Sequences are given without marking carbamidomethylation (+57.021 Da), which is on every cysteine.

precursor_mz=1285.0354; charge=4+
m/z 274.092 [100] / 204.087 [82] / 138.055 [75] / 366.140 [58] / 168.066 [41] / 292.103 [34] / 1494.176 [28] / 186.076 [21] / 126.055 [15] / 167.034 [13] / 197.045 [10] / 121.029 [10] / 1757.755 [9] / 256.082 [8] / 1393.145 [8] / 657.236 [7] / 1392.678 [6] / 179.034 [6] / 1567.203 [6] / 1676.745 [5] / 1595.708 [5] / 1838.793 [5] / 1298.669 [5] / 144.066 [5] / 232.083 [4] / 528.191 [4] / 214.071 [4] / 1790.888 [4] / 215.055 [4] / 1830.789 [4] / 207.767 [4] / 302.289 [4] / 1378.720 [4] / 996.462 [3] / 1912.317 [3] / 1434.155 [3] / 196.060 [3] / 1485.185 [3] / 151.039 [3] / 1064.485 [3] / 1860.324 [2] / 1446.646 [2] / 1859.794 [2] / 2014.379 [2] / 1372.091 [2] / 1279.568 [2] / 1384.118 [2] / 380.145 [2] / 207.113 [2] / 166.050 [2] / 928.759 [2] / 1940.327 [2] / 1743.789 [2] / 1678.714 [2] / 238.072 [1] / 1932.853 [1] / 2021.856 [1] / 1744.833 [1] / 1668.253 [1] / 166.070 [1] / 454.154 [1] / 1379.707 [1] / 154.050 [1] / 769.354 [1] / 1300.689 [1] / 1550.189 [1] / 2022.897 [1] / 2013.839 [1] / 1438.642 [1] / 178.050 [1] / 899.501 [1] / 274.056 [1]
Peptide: no reliable match

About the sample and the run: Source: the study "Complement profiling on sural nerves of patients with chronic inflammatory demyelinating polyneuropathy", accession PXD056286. Organism of origin: Homo sapiens. Nerve lysed in 5% SDS Tris buffer with sonication, reduced with TCEP, alkylated with IAA, S-Trap trypsin digestion. 1 µg peptides on nanoLC C18 120 min gradient, Q Exactive HF, DDA. The sample: material: sural nerve. Enzyme: trypsin. For these measurements the instrument was Q Exactive HF and fragmentation was done by HCD.